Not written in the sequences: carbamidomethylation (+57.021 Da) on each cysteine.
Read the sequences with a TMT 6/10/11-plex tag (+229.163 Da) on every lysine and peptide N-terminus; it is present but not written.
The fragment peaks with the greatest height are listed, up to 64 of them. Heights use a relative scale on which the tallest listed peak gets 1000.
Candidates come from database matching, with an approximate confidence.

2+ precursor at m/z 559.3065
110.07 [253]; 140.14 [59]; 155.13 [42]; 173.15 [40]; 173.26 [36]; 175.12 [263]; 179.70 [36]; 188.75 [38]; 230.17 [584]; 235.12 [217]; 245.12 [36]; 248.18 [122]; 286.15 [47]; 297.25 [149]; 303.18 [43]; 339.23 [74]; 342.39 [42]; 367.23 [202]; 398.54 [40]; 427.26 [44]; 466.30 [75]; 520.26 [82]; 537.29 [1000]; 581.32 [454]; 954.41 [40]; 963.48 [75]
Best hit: HVDPHQR (confidence 0.98)
Modified residues: only the fixed ones; Elemental formula: C45[13C]4H77N16[15N]O13; Monoisotopic mass: 1116.5991 Da; Intensity explained: 80%; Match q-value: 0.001; Order not fixed by the main ion series: P4-H5
Ions assigned:
175.12  y1
303.18  y2
537.29  y4
367.23  b1
466.30  b2
581.32  b3
286.15  y2-NH3
520.26  y4-NH3
339.23  a1
235.12  int(PH)
110.07  H immonium
230.17  intact tag

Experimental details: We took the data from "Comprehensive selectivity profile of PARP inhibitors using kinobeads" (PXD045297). Origin (species): Homo sapiens. Peptides were produced with trypsin as the protease.